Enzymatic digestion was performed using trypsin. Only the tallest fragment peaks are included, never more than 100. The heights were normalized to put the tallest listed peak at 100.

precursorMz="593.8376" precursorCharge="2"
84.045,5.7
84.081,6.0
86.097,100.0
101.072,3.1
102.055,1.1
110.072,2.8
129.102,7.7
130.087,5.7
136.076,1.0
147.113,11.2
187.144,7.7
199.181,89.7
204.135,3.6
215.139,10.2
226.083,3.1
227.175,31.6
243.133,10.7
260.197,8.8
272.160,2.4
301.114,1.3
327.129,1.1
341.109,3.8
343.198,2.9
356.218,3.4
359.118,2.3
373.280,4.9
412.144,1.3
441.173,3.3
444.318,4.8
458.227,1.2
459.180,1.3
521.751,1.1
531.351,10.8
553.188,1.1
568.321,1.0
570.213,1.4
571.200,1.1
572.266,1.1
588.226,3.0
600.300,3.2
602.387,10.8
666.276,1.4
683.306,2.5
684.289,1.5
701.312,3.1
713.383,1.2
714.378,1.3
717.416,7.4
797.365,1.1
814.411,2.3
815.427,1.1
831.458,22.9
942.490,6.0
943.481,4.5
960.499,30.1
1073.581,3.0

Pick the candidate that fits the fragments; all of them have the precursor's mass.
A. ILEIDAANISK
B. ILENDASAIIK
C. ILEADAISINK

B, namely ILENDASAIIK.

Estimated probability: 99%
Peak annotations: Imm-E-H2O = 84.045, Imm-K-NH3 = 84.081, Imm-L/I = 86.097, Imm-E = 102.055, y1-H2O = 129.102, y1-NH3 = 130.087, y1 = 147.113, a2 = 199.181, int(LE-CO) = 215.139, b2 = 227.175, int(LE) = 243.133, y2 = 260.197, int(SAI) = 272.160, int(NDA) = 301.114, int(END-H2O) = 341.109, int(ASAI) = 343.198, b3 = 356.218, int(END) = 359.118, y3 = 373.280, y4 = 444.318, y5 = 531.351, y6 = 602.387, y7 = 717.416, b8-NH3 = 797.365, y8 = 831.458, y9-H2O = 942.490, y9-NH3 = 943.481, y9 = 960.499, y10 = 1073.581